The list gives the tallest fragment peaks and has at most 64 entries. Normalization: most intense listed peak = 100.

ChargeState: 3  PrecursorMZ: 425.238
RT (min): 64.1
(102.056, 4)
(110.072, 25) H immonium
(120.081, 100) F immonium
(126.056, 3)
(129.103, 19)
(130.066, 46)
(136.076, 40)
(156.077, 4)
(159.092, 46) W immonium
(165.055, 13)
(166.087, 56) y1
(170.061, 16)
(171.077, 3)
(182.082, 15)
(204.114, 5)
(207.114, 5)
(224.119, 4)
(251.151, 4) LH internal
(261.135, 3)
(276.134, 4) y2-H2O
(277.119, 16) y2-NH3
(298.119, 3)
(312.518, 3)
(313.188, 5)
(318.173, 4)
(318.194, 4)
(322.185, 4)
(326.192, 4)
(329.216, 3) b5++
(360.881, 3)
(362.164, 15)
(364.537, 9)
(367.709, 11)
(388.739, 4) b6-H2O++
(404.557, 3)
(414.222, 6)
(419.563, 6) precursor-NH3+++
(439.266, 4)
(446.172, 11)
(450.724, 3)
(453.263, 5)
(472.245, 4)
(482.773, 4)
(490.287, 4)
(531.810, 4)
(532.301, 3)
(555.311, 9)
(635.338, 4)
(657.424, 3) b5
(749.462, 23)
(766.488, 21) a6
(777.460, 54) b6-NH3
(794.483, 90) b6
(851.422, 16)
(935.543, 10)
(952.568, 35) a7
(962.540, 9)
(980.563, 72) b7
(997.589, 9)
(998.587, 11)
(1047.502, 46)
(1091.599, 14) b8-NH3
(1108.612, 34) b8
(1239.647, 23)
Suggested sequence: KRMKLHWQF (99%)
Formula: C60H92N18O11S | Theoretical neutral mass: 1272.6914 Da | Intensity explained: 56% | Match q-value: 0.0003 | Precursor neutral mass: 1272.692 Da | Order not fixed by the main ion series: K1-L5

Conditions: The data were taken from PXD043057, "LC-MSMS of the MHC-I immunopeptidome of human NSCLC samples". The biological material was derived from Homo sapiens. Conditions of this sample: material: lung tumor tissue; clinical group: non-small cell lung carcinoma; extract: MHC class I immunoprecipitation (W6/32), eluted peptides. The workflow contained no protease digestion step. These spectra were measured on orbitrap.